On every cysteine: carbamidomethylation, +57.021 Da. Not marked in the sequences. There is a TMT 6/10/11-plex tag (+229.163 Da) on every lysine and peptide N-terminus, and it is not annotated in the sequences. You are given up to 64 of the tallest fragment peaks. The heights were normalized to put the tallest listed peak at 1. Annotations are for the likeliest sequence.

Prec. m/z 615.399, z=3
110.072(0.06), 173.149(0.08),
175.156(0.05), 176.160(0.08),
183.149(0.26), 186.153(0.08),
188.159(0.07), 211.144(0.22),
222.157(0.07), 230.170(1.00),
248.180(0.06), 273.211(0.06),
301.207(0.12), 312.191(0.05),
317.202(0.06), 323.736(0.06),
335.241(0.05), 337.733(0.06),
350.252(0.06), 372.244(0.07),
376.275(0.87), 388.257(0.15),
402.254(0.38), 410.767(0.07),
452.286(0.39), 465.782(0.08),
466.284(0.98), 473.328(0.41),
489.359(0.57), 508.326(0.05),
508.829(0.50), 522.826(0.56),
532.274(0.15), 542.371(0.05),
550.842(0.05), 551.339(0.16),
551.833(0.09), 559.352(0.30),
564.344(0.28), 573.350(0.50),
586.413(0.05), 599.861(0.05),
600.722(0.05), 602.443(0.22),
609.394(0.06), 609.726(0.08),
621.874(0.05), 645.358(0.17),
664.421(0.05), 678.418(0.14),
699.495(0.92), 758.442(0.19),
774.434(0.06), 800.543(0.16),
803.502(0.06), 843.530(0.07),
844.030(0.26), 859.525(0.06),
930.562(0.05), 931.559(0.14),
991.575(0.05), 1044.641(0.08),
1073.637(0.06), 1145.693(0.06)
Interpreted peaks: 376.275 y1 +K, 489.359 y2 +I, 602.443 y3 +L, 699.495 y4 +P, 350.252 y4^2+, 800.543 y5 +T, 317.202 b1 +S, 337.733 b2^2+ +K, 803.502 b3 +E, 402.254 b3^2+, 931.559 b4 +Q, 466.284 b4^2+, 1044.641 b5 +L, 522.826 b5^2+, 1145.693 b6 +T, 573.350 b6^2+, 621.874 b7^2+ +P, 678.418 b8^2+ +L, 564.344 b6-18^2+, 609.394 parent-18^3+, 609.726 parent-17^3+, 183.149 int PL-28, 211.144 int PL, 312.191 int LTP, 230.170 tag ion
Peptide matches:
* SKEQLTPLIK [0.99]
Mods: only the fixed ones
Elemental formula: C76[13C]12H153N16[15N]3O22
Monoisotopic mass: 1843.1751 Da
Intensity explained: 63%
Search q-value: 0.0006
Protein match: Apolipoprotein A-II (APOA2, P02652)
Protein positions: 68-77
Taxon: Homo sapiens
Residues the ladder does not order: none

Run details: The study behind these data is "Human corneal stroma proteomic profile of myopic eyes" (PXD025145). The sample was prepared from Homo sapiens. Lenticule stroma pooled, SDT lysis, FASP trypsin digestion, TMT labelling (6 channels), high-pH reversed-phase fractionation; nano-LC C18, Q Exactive positive mode, data-dependent top-10 HCD. Sample details: run type: fraction series; material: corneal stroma tissue (surgical lenticule); clinical group: myopia; tmt channels: low myopia (3 pools) and high myopia (3 pools); fraction: fraction 14. Proteins were proteolysed with trypsin. Mass spectrometer: Q Exactive. Fragmentation method: HCD.